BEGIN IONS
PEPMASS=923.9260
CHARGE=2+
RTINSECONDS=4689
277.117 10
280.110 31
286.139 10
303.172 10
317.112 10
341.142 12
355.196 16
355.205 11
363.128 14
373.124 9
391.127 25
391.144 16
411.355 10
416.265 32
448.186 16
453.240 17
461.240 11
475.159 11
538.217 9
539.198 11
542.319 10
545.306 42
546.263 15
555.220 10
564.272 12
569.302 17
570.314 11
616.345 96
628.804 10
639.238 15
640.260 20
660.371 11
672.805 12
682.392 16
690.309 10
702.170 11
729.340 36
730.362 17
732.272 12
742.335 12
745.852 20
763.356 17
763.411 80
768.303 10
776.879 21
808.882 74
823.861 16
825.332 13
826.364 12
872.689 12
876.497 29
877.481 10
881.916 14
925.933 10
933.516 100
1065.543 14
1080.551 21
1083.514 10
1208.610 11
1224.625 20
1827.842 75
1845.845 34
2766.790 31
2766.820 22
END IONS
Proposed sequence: TEC(cam)FTQM(ox)GLFAEIQR
How sure: confident, 99%
Next best: -
Chemical formula: C79H123N21O26S2 | Theoretical neutral mass: 1845.8390 Da | Precursor error: -0.8 ppm | Bonds covered: 10 of 14 | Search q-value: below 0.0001 | Order not shown by the fragments: T1-E2, F4-T5, I13-R15
Fragment ions: 363.128: a3, 391.127: b3, 416.265: y3, 461.240: int. LFAE, 545.306: y4, 616.345: y5, 639.238: b5, 763.411: y6, 776.879: y13-64(2+), 808.882: y13(2+), 876.497: y7, 933.516: y8, 1080.551: y9, 1208.610: y10

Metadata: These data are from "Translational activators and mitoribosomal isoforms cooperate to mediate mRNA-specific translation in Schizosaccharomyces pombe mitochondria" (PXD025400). The origin of the sample is Schizosaccharomyces pombe 927. The study identifies translational activators (Cbp7, Cbp8) and partners controlling Cytb and Cox1 synthesis in fission yeast mitochondria. cMyc-tagged Cbp7, Mrh5 and Ppr4 were immunoprecipitated from mitochondrial extracts, with an untagged wild type as control, and co-purifying proteins were identified by LC-MS/MS. The sample: material: mitochondria; extract: anti-cMyc immunoprecipitate. Proteins were proteolysed with trypsin. Instrument = timsTOF Pro.